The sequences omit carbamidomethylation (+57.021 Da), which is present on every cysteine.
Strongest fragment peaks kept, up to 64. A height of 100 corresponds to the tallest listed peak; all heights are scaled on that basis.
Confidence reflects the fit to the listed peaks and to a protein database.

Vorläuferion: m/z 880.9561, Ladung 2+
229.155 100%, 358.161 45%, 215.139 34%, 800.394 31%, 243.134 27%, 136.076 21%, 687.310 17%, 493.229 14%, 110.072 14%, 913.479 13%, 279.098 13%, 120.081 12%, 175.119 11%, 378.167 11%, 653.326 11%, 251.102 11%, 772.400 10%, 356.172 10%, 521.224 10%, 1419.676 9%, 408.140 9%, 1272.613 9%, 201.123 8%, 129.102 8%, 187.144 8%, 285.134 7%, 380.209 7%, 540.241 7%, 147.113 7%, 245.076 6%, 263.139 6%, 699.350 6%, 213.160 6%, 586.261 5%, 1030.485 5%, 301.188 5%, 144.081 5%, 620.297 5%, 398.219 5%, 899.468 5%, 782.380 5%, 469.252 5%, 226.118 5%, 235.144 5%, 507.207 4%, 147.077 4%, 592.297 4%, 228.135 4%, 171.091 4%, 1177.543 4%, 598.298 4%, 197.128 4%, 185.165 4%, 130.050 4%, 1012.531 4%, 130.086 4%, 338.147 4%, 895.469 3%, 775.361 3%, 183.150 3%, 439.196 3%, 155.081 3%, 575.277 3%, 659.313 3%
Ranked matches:
- LEDYVLTTEAHFLPL (confident, 98%)
Monoisotopic mass: 1759.9033 Da; Precursor mass error: -3.2 ppm; Intensity explained: 63%; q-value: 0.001; Precursor neutral mass: 1759.898 Da; Residues whose order the peaks leave open: L1-E2, L6-H11, P14-L15
Identified fragments: 229.155 [y2 +PL]; 243.134 [b2 +LE]; 358.161 [b3 +D]; 521.224 [b4 +Y]; 620.297 [b5 +V]; 1272.613 [b11]; 1419.676 [b12 +F]; 215.139 [a2]; 493.229 [a4]; 592.297 [a5]; 185.165 [VL-CO internal]; 213.160 [VL internal]; 235.144 [YV-CO internal]; 245.076 [ED internal]; 251.102 [DY-CO internal]; 263.139 [YV internal]; 279.098 [DY internal]; 285.134 [HF internal]; 338.147 [EAH internal]; 356.172 [AHF internal]; 378.167 [DYV internal]; 398.219 [HFL internal]; 408.140 [EDY internal]; 439.196 [TEAH internal]; 507.207 [EDYV internal]; 110.072 [Imm-H]; 120.081 [Imm-F]; 136.076 [Imm-Y]

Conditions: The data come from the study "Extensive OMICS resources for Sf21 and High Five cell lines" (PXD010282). Species in the dataset: Spodoptera frugiperda and Trichoplusia ni. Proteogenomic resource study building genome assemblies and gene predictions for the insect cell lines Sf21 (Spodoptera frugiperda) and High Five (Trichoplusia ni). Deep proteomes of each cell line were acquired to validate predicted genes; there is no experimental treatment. The proteins had been digested by trypsin. The software merged each recognised isotope cluster into one peak at charge 1.